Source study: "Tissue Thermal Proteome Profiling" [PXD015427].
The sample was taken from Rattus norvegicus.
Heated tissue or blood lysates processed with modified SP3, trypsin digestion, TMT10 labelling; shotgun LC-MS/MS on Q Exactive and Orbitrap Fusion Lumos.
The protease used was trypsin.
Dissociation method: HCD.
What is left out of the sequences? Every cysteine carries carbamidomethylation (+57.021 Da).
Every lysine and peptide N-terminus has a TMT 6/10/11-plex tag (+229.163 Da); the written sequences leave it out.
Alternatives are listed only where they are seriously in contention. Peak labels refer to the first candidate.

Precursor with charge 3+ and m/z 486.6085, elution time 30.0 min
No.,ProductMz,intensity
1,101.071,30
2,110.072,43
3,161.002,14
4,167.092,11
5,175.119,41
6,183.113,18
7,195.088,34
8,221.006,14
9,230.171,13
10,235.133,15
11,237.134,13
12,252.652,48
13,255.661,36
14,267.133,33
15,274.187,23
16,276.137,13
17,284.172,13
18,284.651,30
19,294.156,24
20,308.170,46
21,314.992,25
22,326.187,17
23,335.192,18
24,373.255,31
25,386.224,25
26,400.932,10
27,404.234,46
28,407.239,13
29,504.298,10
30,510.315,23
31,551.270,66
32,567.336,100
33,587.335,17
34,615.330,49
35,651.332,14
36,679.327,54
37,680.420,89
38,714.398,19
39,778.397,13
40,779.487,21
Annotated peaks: 101.071 immonium Q, 110.072 immonium H, 167.092 internal GH-CO, 175.119 y1, 195.088 internal GH, 230.171 whole tag, 237.134 internal HV, 255.661 y4 2+, 274.187 y2, 284.172 y5 2+, 294.156 internal GHV, 308.170 internal LGH, 373.255 y3, 386.224 b2-H2O, 404.234 b2, 407.239 internal VLGH, 510.315 y4, 551.270 b3, 567.336 y5, 615.330 b4-CH4SO, 651.332 a4, 679.327 b4, 680.420 y6, 714.398 b5-CH4SO, 778.397 b5, 779.487 y7
First choice: SSM(ox)QVLGHVVR
Confidence: high, 99%
Modified residues: oxidation on M3 | Formula: C59[13C]4H109N18[15N]O18S | Error: +0.9 ppm | Explained intensity: 76% | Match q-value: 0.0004 | Taxon: Rattus norvegicus | Measured neutral mass: 1456.804 Da | Stretches of unproven order: S1-S2